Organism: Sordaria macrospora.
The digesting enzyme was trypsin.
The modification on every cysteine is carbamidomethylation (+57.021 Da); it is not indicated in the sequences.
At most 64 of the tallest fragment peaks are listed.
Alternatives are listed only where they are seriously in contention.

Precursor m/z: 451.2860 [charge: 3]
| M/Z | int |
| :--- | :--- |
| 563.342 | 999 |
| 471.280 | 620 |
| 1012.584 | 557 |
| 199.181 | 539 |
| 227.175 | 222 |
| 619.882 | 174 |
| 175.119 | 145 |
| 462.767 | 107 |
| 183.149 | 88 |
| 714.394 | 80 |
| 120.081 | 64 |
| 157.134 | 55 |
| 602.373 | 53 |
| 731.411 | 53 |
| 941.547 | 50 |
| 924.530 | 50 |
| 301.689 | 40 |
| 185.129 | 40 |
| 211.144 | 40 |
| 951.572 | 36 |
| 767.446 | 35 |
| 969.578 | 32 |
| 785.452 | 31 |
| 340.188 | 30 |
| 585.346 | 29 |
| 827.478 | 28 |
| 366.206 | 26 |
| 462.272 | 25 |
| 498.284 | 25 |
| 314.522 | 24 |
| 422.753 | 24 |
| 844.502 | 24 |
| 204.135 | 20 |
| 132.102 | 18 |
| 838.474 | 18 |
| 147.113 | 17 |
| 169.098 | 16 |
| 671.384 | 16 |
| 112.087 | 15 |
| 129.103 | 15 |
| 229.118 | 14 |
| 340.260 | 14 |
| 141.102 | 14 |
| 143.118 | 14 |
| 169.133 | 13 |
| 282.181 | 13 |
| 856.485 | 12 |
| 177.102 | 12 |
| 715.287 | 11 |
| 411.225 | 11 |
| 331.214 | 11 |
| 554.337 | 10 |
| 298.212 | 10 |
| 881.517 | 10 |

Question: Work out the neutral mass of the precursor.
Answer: 1350.836 Da, where the mass equals 3 times (m/z − 1.00728).

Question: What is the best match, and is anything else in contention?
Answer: IIIAPIESALRR
Certainty: very high, 99%
Competing matches: none

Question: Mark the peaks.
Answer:
mz,ion
563.34,y10++
471.28,y8++
1012.58,y9
199.18,a2
227.18,b2
619.88,y11++
175.12,y1
462.77,y8-NH3++
183.15,internal PI-CO
714.39,y6-NH3
157.13,internal IA-CO
602.37,y5
731.41,y6
941.55,y8
924.53,y8-NH3
301.69,y5++
185.13,internal IA
211.14,internal PI
340.19,internal PIE
585.35,y5-NH3
827.48,y7-NH3
366.21,y6++
462.27,y8-H2O++
498.28,y9-NH3++
422.75,y7++
844.50,y7
169.10,internal AP
112.09,imm R-NH3
340.26,b3
141.10,internal AP-CO
282.18,internal IAP
411.23,internal APIE
331.21,y2
554.34,y10-H2O++
298.21,internal IIA

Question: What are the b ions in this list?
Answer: b2 and b3.